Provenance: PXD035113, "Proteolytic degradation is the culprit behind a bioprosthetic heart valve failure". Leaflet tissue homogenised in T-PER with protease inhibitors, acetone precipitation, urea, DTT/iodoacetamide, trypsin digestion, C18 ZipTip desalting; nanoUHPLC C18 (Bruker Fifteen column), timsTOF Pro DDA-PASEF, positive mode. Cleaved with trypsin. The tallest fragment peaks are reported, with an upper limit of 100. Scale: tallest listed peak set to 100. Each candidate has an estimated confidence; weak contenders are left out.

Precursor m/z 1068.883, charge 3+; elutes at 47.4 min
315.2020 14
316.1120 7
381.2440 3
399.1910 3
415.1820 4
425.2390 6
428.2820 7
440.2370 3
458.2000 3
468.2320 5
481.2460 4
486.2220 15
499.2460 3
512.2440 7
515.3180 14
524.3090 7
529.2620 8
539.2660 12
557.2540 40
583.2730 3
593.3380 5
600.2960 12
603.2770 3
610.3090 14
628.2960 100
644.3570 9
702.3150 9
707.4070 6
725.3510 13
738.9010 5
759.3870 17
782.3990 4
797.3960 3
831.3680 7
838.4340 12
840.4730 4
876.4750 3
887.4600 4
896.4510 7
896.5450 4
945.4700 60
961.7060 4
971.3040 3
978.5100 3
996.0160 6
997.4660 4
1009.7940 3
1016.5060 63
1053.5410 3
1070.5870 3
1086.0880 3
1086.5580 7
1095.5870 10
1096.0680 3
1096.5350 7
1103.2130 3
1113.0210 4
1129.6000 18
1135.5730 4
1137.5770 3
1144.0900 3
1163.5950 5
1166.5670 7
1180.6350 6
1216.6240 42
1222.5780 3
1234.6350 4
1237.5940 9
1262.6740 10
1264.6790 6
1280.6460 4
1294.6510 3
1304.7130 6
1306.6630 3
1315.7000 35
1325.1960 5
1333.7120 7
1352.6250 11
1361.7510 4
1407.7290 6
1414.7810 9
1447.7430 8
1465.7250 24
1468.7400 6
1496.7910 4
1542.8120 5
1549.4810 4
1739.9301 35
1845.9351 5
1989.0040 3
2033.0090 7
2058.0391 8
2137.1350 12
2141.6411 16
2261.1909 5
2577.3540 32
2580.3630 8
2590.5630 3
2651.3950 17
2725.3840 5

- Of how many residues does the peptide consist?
  Number of residues: 31.

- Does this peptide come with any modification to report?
  None to report.

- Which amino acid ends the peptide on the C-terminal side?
  Lysine, written K.

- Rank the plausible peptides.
  ADEVAAAPEQIAADIPEVVVSLAWDESLAPK
Assignment confidence: confident
Runners-up: n/a

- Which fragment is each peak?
    628.30 b7
  1016.51 y9
  945.47 y8
  1216.62 y11
  557.25 b6
  1315.70 y12
  1739.93 y16
  2577.35 y24
  1465.73 b15
  1129.60 y10
  759.39 y7
  486.22 b5
  315.20 y3
  515.32 y5
  725.35 b8
  600.30 y11-NH3²⁺
  1352.63 b14
  1237.59 b13
  644.36 y6
  1414.78 y13
  2058.04 b21-H2O
  529.26 a6
  1166.57 b12
  524.31 internal-PEVVV
  428.28 y4
  316.11 b3
  425.24 internal-PEVV
  1496.79 y14-NH3
  1280.65 y24-NH3²⁺
  415.18 b4
  1989.00 b20

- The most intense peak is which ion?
  m/z 628.2960 is identified as b7, representing the first 7 residues (ADEVAAA), charge 1+.

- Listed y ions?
  y3, y4, y5, y6, y7, y8, y9, y10, y11, y12, y13, y16 and y24.